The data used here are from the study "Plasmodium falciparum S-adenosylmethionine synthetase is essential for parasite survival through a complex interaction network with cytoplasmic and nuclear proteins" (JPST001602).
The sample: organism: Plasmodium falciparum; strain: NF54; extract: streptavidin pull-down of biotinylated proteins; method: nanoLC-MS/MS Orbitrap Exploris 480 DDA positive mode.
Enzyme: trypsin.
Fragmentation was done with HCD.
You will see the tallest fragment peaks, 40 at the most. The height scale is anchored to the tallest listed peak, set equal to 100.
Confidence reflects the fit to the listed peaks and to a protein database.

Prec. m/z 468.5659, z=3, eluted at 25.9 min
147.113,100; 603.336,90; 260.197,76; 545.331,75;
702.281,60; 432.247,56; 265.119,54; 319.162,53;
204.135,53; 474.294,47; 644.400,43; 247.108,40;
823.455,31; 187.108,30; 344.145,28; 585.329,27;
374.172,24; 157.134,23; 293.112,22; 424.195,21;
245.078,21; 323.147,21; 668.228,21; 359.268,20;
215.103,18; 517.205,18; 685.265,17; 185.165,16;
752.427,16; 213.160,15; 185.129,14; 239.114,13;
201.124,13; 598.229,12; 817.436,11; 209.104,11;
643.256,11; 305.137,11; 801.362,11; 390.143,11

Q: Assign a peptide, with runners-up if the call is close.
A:
* NAHTYDVEDVLK - 0.99

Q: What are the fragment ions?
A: 147.113: y1 | 185.165: int. VL-CO | 187.108: int. DV-CO | 209.104: int. AH | 213.160: int. VL | 215.103: int. DV | 239.114: int. HT | 245.078: int. ED | 247.108: int. TY-H2O | 260.197: y2 | 265.119: int. TY | 305.137: b3-H2O | 323.147: b3 | 344.145: int. DVE | 359.268: y3 | 424.195: b4 | 474.294: y4 | 517.205: int. HTYD | 585.329: y5-H2O | 603.336: y5 | 685.265: b6-NH3 | 702.281: b6 | 801.362: b7 | 817.436: y7

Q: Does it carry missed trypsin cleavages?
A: There are none.

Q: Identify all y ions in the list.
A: y1, y2, y3, y4, y5 and y7.

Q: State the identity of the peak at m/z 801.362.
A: m/z: 801.362 | Ion: b7 | Description: the first 7 residues (NAHTYDV), charge 1+

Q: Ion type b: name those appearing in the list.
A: b3, b4, b6 and b7.